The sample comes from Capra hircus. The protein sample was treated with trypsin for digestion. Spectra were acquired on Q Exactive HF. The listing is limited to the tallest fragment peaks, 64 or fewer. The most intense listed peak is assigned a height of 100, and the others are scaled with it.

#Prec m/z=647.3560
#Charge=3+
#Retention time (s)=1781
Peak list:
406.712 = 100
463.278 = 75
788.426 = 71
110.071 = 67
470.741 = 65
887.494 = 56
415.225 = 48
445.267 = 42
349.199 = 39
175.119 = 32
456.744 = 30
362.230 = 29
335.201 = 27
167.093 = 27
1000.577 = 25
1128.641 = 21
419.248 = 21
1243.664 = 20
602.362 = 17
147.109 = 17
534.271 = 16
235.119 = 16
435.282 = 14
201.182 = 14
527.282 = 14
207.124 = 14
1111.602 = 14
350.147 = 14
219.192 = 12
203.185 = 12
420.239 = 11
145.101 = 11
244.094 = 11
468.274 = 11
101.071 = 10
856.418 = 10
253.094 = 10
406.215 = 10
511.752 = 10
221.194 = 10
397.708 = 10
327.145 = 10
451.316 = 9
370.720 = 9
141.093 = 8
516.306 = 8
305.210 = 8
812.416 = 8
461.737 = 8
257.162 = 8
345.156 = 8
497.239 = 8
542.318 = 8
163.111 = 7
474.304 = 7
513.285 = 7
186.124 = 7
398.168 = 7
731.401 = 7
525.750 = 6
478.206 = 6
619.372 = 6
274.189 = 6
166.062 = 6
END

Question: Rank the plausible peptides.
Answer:
1. [iTRAQ8plex]-GTPHDQLVGEQTVVR	99%

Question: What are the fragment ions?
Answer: 101.071 = Imm-Q; 110.071 = Imm-H; 175.119 = y1; 207.124 = PH-28 internal; 235.119 = PH internal; 244.094 = DQ internal; 253.094 = HD internal; 257.162 = y2-17; 274.189 = y2; 305.210 = intact tag; 349.199 = b4^2; 350.147 = PHD internal; 362.230 = b1; 397.708 = b5-18^2; 406.712 = b5^2; 435.282 = a2; 445.267 = b2-18; 461.737 = b6-18^2; 463.278 = b2; 470.741 = b6^2; 474.304 = y4; 478.206 = PHDQ internal; 527.282 = b7^2; 542.318 = b3-18; 602.362 = y5; 731.401 = y6; 788.426 = y7; 812.416 = b5; 887.494 = y8; 1000.577 = y9; 1111.602 = y10-17; 1128.641 = y10; 1243.664 = y11

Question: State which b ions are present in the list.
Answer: b1, b2, b4, b5, b6 and b7.

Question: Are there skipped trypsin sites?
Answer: No missed cleavages.

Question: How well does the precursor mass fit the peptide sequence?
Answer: Calculation gives m/z 647.3549, hence an error of +1.6 ppm.